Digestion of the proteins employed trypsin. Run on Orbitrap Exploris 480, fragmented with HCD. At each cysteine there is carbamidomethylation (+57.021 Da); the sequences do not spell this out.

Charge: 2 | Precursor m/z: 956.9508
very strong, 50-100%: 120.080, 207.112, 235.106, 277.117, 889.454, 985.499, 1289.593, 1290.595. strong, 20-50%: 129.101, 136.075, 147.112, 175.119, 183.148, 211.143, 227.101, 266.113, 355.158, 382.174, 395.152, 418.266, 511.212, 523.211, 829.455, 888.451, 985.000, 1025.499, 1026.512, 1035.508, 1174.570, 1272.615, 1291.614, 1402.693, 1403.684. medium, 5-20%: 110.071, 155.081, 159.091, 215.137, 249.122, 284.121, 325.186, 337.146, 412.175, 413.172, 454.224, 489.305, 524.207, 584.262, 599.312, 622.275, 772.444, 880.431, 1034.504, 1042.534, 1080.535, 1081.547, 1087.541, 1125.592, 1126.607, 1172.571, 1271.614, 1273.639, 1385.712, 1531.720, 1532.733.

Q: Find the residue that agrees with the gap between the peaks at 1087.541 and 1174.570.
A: Gap of 87.029 observed, consistent with residue mass 87.032 for serine (S).

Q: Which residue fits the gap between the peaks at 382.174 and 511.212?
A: With a residue mass of 129.043, glutamate (E) matches the gap of 129.038.

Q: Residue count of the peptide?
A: The peptide is 17 residues long.

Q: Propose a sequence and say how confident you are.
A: SFFEIDSEEGPWATGLK
Estimated probability: 0.99

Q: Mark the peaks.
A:
| m/z | ion |
|---|---|
| 120.080 | immonium F |
| 129.101 | y1-H2O |
| 147.112 | y1 |
| 159.091 | immonium W |
| 207.112 | a2 |
| 235.106 | b2 |
| 266.113 | internal EGP-H2O |
| 284.121 | internal EGP |
| 382.174 | b3 |
| 418.266 | y4 |
| 489.305 | y5 |
| 511.212 | b4 |
| 772.444 | y7 |
| 829.455 | y8 |
| 1087.541 | y10 |
| 1174.570 | y11 |
| 1289.593 | y12 |
| 1290.595 | y12 iso1 |
| 1402.693 | y13 |
| 1531.720 | y14 |
| 1532.733 | y14 iso1 |

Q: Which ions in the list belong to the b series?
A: b2, b3 and b4.

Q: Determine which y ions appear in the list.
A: y1, y4, y5, y7, y8, y10, y11, y12, y13 and y14.

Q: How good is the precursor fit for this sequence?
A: Error -1.1 ppm vs. calculated m/z 956.9518.

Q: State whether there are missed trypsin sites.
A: No missed sites.